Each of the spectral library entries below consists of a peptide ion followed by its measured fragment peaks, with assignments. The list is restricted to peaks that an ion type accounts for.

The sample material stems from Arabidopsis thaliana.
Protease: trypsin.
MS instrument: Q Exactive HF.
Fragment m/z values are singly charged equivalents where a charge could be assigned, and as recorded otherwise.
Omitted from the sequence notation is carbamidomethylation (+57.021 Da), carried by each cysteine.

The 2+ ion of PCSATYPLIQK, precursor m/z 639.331
(258.090,100) b2
(598.392,95) y5
(1277.658,93) precursor
(1020.572,88) y9
(230.096,68) a2
(1180.603,43) y10
(258.143,42) y2-NH3
(275.171,41) y2
(680.270,31) b6
(761.455,28) y6
(257.160,27) y2-H2O
(388.255,27) y3
(933.541,25) y8
(777.322,24) b7
(345.122,23) b3
(147.113,22) y1
(662.259,21) b6-H2O
(129.102,20) y1-H2O
(890.409,19) b8
(416.160,17) b4
(398.150,15) b4-H2O
(499.196,14) b5-H2O
(452.287,13) int. PLIQ
(130.086,11) y1-NH3
(211.144,11) int. PL
(133.043,10) imm(C(cam))
(324.228,9) int. PLI
(242.150,8) int. IQ
(872.397,8) b8-H2O
(517.205,8) b5
(248.070,7) int. CS
(101.071,6) imm(Q)
(319.107,5) int. CSA
(220.075,5) int. CS-CO
(1162.597,5) y10-H2O
(301.099,5) int. CSA-H2O
(501.786,4) y9-H2O^2+
(652.278,4) a6
(327.112,4) b3-H2O
(183.150,4) int. PL-CO
(1002.559,4) y9-H2O
(136.076,4) imm(Y)
(501.340,3) y4
ID confidence: very strong, 99%